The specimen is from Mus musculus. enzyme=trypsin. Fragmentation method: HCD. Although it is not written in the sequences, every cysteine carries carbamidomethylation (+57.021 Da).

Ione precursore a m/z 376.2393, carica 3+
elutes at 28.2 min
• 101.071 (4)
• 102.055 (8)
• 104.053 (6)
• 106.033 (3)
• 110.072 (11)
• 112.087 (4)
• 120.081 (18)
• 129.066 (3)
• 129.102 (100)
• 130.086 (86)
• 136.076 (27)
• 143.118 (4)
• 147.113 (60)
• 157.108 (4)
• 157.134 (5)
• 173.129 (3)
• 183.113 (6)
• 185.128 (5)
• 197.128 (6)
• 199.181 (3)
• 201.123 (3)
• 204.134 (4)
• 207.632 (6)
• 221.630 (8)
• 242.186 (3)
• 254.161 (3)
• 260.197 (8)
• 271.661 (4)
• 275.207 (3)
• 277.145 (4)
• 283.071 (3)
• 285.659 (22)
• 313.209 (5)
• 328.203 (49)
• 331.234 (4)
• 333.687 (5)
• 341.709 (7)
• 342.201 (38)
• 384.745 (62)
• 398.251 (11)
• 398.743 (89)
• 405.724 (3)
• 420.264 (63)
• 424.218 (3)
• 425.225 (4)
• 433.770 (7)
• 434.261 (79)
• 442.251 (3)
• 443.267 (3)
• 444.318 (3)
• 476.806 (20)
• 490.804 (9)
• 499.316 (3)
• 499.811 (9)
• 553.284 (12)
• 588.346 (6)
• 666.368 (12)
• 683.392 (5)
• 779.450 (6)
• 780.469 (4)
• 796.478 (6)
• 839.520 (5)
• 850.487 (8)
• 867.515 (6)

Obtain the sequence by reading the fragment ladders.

Given a precursor m/z of 376.2393 and a charge of 3+, the neutral mass equals 1125.696 Da.

y ions: C-terminus first, starting mass water plus a proton (19.018):
y1 147.113: +128.095 = K
y2 260.197: +113.084 = L/I
y3 331.234: +71.037 = A
y4 444.318: +113.084 = L/I
Gap from the last y ion to MH+: 682.39 = a gap, not read here

b ladder, starting at 1.007 for a proton, read from the N-terminus:
b2 313.209: +312.202 = tentatively R + R
b3 442.251: +129.042 = E
b5 683.392: +241.141 = a mass that would fit L/I + Q
b6 796.478: +113.086 = L/I
b7 867.515: +71.037 = A
End of the b ladder to MH+ - H2O: 241.18 = a mass that would fit K + L/I

Putting the steps together: [312.202 Da]E[241.141 Da]LALK. This is not a full sequence. L stands for leucine or isoleucine, which have the same mass.

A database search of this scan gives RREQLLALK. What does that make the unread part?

- RR: calculated 312.202, observed 312.202
- QL: calculated 241.143, observed 241.141
Calculated mass 1125.698 Da; observed 1125.696 Da.

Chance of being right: 0.99
Fragment ions:
m/z 147.113: y1
m/z 260.197: y2
m/z 331.234: y3
m/z 444.318: y4
m/z 313.209: b2
m/z 157.108: b2(2+)
m/z 442.251: b3
m/z 221.630: b3(2+)
m/z 285.659: b4(2+)
m/z 683.392: b5
m/z 342.201: b5(2+)
m/z 796.478: b6
m/z 398.743: b6(2+)
m/z 867.515: b7
m/z 434.261: b7(2+)
m/z 490.804: b8(2+)
m/z 129.102: y1-H2O
m/z 130.086: y1-NH3
m/z 242.186: y2-H2O
m/z 425.225: b3-NH3
m/z 553.284: b4-NH3
m/z 277.145: b4-NH3(2+)
m/z 666.368: b5-NH3
m/z 333.687: b5-NH3(2+)
m/z 779.450: b6-NH3
m/z 850.487: b7-NH3
m/z 839.520: a7
m/z 157.134: LA-CO internal
m/z 185.128: LA internal
m/z 101.071: imm(Q)
m/z 102.055: imm(E)
m/z 112.087: imm(R-NH3)